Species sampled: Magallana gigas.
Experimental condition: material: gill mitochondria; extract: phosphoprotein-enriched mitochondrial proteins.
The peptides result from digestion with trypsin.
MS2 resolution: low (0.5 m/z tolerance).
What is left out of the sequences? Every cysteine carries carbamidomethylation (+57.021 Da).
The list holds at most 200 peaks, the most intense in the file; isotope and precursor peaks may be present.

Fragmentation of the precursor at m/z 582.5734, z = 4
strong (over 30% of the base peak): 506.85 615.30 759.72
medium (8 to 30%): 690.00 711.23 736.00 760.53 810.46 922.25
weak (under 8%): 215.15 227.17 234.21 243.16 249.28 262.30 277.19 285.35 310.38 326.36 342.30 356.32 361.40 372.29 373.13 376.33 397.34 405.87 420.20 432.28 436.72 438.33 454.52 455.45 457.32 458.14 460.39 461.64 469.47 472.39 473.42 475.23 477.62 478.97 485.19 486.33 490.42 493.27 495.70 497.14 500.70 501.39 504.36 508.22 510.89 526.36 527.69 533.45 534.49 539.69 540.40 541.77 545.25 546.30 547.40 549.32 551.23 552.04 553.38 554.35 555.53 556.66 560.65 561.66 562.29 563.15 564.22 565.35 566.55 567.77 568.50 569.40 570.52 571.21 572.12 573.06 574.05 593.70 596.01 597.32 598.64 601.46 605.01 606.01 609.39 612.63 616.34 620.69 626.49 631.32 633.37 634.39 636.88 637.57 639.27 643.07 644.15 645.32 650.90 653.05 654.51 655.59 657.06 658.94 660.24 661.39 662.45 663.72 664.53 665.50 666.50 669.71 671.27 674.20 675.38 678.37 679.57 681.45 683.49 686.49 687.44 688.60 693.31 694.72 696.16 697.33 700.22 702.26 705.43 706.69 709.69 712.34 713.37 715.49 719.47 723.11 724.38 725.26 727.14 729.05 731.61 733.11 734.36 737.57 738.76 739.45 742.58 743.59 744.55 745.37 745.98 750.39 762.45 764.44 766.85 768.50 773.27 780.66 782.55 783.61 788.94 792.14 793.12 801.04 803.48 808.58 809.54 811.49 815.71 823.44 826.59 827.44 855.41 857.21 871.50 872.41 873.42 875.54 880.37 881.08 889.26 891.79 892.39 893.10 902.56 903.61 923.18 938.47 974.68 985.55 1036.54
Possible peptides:
#1 IEEIPEVPLVVSDKVEEFKK: 0.90
Formula: C107H175N23O34 | Monoisotopic mass: 2326.2672 Da | Share of listed intensity explained: 47% | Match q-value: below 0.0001 | Observed mass: 2326.264 Da | Order not shown by the fragments: I1-E2, E3-I4, P5-V7, P8-L9, V11-K20
Interpreted peaks:
215.15 a2+
243.16 b2+
485.19 b4+
486.33 b4+ iso1
506.85 y13+++
564.22 b5-H2O+
605.01 y10++
615.30 y16+++
654.51 y11++
690.00 y18-H2O+++ or y18-NH3+++
711.23 b6+ or y12++
759.72 y13++
810.46 b7+
811.49 b7+ iso1
922.25 y16++